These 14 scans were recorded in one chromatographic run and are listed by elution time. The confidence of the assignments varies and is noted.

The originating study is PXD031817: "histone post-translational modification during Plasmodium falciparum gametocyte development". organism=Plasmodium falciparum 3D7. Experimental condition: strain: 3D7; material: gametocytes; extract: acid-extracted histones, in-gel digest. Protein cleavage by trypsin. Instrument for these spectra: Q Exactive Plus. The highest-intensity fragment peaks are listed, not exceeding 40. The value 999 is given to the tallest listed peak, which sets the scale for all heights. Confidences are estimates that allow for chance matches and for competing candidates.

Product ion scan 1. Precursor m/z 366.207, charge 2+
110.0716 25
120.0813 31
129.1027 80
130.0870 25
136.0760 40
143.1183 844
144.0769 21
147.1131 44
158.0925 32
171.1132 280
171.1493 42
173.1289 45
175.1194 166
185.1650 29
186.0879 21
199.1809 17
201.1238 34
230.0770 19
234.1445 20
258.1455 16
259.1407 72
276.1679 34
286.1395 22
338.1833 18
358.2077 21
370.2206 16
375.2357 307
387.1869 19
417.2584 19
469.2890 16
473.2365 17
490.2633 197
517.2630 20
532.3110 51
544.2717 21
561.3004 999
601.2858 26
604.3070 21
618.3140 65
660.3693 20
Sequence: AVADVTR (confidence 98%)
Assigned peaks: 561.3004 = y5 | 143.1183 = a2 | 375.2357 = y3 | 171.1132 = b2 | 490.2633 = y4 | 175.1194 = y1 | 259.1407 = y2-NH3 | 173.1289 = VT-CO internal | 201.1238 = VT internal | 276.1679 = y2 | 158.0925 = y1-NH3 | 286.1395 = VAD internal | 544.2717 = y5-NH3 | 358.2077 = y3-NH3 | 660.3693 = y6 | 387.1869 = ADVT internal | 473.2365 = y4-NH3

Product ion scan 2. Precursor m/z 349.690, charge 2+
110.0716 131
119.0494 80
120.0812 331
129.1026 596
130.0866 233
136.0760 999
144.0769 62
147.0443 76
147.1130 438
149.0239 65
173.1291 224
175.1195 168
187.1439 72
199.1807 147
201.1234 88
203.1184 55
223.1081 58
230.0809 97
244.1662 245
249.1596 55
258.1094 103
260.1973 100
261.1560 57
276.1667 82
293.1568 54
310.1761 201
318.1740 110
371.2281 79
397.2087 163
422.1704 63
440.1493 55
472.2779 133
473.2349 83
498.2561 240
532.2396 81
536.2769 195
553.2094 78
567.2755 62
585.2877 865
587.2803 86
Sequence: no confident match

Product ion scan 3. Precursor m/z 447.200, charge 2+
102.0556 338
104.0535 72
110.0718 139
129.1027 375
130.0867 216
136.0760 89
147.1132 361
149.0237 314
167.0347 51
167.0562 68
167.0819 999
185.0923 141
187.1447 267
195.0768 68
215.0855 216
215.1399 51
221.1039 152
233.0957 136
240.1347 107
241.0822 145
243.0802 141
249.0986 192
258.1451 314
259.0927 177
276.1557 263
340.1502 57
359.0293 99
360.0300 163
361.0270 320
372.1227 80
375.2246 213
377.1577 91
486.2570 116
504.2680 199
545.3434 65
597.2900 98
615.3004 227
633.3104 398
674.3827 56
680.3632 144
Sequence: EMEEVEK (confidence 95%)
Assigned peaks: 633.3104 = y5 | 129.1027 = y1-H2O | 147.1132 = y1 | 102.0556 = a1 | 258.1451 = y2-H2O | 276.1557 = y2 | 615.3004 = y5-H2O | 130.0867 = y1-NH3 | 375.2246 = y3 | 504.2680 = y4 | 243.0802 = b2-H2O | 233.0957 = a2 | 486.2570 = y4-H2O | 372.1227 = b3-H2O | 104.0535 = imm(M)

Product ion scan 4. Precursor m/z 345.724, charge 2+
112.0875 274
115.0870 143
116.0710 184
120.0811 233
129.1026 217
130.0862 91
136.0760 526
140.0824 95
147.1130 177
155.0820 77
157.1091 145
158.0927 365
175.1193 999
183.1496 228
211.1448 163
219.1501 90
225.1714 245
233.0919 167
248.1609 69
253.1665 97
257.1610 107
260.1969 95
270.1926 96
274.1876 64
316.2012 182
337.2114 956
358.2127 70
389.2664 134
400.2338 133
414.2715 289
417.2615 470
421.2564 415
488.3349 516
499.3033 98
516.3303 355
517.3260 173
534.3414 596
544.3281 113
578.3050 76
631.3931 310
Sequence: unknown

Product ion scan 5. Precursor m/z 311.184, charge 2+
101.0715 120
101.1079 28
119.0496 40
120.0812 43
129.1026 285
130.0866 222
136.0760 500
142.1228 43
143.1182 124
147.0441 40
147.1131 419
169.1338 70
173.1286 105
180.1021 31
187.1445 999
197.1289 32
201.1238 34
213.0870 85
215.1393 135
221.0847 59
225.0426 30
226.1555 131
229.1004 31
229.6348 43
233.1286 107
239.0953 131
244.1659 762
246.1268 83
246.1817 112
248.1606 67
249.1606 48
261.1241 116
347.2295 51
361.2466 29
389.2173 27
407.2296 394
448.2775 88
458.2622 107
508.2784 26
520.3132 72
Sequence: unknown

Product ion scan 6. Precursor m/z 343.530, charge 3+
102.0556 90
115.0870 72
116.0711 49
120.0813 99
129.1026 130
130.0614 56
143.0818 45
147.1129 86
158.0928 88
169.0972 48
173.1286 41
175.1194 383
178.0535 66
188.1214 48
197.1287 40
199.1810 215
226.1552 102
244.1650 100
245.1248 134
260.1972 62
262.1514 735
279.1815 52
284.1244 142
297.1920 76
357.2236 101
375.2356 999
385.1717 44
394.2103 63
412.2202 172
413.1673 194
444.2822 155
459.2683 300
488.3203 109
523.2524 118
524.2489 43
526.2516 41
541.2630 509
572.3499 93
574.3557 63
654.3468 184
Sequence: KPADELLSR (confidence 99%)
Assigned peaks: 375.2356 = y3 | 262.1514 = y2 | 541.2630 = b5 | 175.1194 = y1 | 413.1673 = PADE internal | 654.3468 = b6 | 412.2202 = b4 | 284.1244 = PAD internal | 245.1248 = y2-NH3 | 523.2524 = b5-H2O | 488.3203 = y4 | 226.1552 = b2 | 357.2236 = y3-H2O | 102.0556 = imm(E) | 158.0928 = y1-NH3 | 297.1920 = b3 | 394.2103 = b4-H2O | 279.1815 = b3-H2O | 188.1214 = y3++ | 169.0972 = PA internal | 526.2516 = PADEL internal

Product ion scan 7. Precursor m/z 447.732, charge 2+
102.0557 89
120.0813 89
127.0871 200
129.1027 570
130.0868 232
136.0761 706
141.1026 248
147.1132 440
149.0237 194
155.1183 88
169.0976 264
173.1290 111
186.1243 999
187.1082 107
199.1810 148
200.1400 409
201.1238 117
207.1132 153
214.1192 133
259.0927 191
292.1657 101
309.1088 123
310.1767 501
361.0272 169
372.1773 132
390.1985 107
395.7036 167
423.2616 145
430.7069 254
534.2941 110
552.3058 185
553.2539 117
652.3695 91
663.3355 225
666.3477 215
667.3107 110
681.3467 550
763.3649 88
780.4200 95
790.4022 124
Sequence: NVEEIYK (confidence 99%)
Assigned peaks: 186.1243 = a2 | 136.0761 = imm(Y) | 129.1027 = y1-H2O | 681.3467 = y5 | 310.1767 = y2 | 147.1132 = y1 | 130.0868 = y1-NH3 | 663.3355 = y5-H2O | 259.0927 = EE internal | 552.3058 = y4 | 423.2616 = y3 | 214.1192 = b2 | 372.1773 = EEI internal | 534.2941 = y4-H2O | 292.1657 = y2-H2O | 780.4200 = y6 | 102.0557 = imm(E)

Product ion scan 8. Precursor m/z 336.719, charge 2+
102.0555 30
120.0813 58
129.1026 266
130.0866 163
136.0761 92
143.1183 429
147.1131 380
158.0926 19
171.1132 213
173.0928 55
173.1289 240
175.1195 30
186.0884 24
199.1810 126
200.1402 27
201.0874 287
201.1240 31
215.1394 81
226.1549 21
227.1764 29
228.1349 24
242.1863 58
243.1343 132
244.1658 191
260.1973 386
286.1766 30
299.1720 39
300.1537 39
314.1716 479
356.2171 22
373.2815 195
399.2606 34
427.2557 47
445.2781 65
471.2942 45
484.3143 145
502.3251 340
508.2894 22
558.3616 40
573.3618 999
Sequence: no reliable match

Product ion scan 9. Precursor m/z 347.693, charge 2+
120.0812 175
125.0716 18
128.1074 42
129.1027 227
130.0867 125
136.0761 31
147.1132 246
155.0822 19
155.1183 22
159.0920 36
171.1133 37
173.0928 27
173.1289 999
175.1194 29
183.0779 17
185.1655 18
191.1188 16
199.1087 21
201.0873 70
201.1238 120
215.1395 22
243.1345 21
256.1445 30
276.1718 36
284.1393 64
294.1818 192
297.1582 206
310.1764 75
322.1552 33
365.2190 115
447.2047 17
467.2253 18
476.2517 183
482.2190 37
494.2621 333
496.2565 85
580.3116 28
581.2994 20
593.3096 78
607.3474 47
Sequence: none found

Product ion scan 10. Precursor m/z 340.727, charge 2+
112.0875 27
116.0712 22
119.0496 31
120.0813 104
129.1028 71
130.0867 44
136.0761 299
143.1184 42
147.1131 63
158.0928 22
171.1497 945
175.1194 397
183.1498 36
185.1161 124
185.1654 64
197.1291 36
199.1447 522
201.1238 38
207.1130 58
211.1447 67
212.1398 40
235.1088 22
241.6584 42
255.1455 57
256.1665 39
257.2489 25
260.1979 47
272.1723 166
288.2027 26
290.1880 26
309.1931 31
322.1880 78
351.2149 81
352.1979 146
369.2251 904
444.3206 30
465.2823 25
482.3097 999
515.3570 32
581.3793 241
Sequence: unassigned

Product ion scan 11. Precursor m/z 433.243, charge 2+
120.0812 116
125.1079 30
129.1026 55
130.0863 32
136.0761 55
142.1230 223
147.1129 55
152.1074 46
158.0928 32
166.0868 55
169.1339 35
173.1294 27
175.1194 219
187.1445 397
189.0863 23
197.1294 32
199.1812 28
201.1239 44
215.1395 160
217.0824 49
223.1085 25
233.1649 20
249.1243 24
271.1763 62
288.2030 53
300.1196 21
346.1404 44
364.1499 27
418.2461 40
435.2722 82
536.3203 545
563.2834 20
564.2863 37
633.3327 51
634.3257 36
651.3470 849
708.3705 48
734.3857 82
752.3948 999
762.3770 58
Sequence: ITDTFLR (confidence 98%)
Assigned peaks: 752.3948 = y6 | 651.3470 = y5 | 536.3203 = y4 | 187.1445 = a2 | 175.1194 = y1 | 215.1395 = b2 | 120.0812 = imm(F) | 435.2722 = y3 | 734.3857 = y6-H2O | 271.1763 = y2-NH3 | 288.2030 = y2 | 633.3327 = y5-H2O | 217.0824 = TD internal | 346.1404 = DTF-H2O internal | 418.2461 = y3-NH3 | 634.3257 = y5-NH3 | 158.0928 = y1-NH3 | 197.1294 = b2-H2O | 364.1499 = DTF internal | 249.1243 = TF internal | 189.0863 = TD-CO internal

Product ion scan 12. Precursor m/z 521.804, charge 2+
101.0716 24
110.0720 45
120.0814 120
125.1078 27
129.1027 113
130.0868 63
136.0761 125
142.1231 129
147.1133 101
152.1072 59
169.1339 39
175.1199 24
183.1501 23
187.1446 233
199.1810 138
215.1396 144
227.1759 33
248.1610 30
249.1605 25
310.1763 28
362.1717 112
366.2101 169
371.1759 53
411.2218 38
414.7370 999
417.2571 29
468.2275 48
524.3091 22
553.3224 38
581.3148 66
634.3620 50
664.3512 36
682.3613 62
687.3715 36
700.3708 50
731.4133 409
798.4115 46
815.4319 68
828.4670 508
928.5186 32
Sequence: LTPPLC[Carbamidomethyl]ITK (confidence 90%)
Assigned peaks: 414.7370 = y7++ | 828.4670 = y7 | 731.4133 = y6 | 187.1446 = a2 | 366.2101 = y6++ | 215.1396 = b2 | 129.1027 = y1-H2O | 147.1133 = y1 | 581.3148 = PPLC[Carbamidomethyl]I internal | 130.0868 = y1-NH3 | 682.3613 = b6 | 371.1759 = PLC[Carbamidomethyl] internal | 634.3620 = y5 | 468.2275 = PPLC[Carbamidomethyl] internal | 664.3512 = b6-H2O | 248.1610 = y2

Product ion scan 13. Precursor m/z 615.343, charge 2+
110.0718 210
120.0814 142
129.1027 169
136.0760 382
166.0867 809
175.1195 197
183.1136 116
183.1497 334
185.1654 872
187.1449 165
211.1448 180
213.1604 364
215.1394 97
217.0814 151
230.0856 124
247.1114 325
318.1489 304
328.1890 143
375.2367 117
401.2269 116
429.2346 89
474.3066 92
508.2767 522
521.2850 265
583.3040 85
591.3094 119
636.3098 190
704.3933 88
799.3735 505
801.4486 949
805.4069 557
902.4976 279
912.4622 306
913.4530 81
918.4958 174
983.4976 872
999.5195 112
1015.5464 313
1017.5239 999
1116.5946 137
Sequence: IVDTPLSESLR (confidence 98%)
Assigned peaks: 1017.5239 = y9 | 801.4486 = y7 | 185.1654 = a2 | 508.2767 = b5-H2O | 213.1604 = b2 | 183.1497 = PL-CO internal | 902.4976 = y8 | 175.1195 = y1 | 211.1448 = PL internal | 217.0814 = DT internal | 328.1890 = b3 | 1116.5946 = y10 | 591.3094 = y5 | 375.2367 = y3 | 401.2269 = y7++ | 999.5195 = y9-H2O | 429.2346 = b4 | 704.3933 = y6

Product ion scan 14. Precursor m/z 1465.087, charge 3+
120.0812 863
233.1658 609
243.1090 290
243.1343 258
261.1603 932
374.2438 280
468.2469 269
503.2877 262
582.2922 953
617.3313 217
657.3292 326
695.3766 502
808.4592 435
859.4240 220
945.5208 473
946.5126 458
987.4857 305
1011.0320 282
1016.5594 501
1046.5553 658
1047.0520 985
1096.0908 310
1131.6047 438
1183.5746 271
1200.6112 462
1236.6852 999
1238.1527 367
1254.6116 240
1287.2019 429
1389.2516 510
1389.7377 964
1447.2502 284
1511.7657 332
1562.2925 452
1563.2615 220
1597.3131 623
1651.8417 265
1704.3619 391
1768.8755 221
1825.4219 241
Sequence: none found